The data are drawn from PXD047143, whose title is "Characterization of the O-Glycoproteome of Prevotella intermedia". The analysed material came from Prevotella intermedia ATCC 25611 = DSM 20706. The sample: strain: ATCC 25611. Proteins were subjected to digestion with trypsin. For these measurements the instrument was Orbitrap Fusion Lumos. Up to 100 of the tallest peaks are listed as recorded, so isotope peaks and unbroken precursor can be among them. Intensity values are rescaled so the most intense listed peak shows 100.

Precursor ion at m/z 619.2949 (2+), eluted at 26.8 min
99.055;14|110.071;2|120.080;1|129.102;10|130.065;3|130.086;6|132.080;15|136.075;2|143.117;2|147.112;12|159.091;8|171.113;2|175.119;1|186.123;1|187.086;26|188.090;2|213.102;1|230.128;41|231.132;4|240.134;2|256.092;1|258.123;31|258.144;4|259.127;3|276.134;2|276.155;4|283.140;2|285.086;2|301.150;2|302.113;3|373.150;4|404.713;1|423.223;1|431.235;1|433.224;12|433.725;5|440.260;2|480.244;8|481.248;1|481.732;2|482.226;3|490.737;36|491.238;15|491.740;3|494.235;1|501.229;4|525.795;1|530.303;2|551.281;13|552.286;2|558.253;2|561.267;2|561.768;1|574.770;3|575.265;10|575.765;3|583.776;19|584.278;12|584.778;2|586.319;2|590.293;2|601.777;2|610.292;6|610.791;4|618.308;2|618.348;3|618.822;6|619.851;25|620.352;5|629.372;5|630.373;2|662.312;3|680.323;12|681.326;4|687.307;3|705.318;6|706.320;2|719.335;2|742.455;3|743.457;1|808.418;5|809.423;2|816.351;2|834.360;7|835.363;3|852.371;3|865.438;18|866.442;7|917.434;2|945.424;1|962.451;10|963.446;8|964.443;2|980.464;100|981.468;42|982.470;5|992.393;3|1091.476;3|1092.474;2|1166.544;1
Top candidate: AWN[Deamidated]GKEAGFEK
Reliability: firm, 99%
PTMs: deamidation on N3
Chemical formula: C56H80N14O18
Monoisotopic mass: 1236.5775 Da
Precursor mass error: -1.8 ppm
Matched intensity: 72%
Bonds covered: 10 of 10
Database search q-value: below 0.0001
Observed mass: 1236.575 Da
Identified fragments: 120.080 (imm F) | 129.102 (y1-H2O) | 130.086 (y1-NH3) | 147.112 (y1) | 159.091 (imm W) | 186.123 (internal-GK) | 230.128 (a2) | 231.132 (a2 isotope) | 258.123 (b2) | 258.144 (y2-H2O) | 259.127 (b2 isotope) | 276.134 (internal-AGF) | 276.155 (y2) | 301.150 (internal-N[Deamidated]GK) | 302.113 (internal-WN[Deamidated]) | 373.150 (b3) | 404.713 (y7^2) | 423.223 (y3) | 433.224 (y8^2) | 433.725 (y8^2 isotope) | 480.244 (y4) | 481.248 (y4 isotope) | 481.732 (y9-H2O^2) | 482.226 (y9-NH3^2) | 490.737 (y9^2) | 491.238 (y9^2 isotope) | 491.740 (y9^2 2nd isotope) | 551.281 (y5) | 552.286 (y5 isotope) | 574.770 (y10-H2O^2) | 575.265 (y10-NH3^2) | 575.765 (y10-NH3^2 isotope) | 583.776 (y10^2) | 584.278 (y10^2 isotope) | 584.778 (y10^2 2nd isotope) | 610.292 (precursor-H2O^2) | 610.791 (precursor-H2O^2 isotope) | 662.312 (y6-H2O) | 680.323 (y6) | 681.326 (y6 isotope) | 687.307 (b6) | 808.418 (y7) | 809.423 (y7 isotope) | 865.438 (y8) | 866.442 (y8 isotope) | 980.464 (y9) | 981.468 (y9 isotope) | 982.470 (y9 2nd isotope) | 1091.476 (b10) | 1092.474 (b10 isotope) | 1166.544 (y10)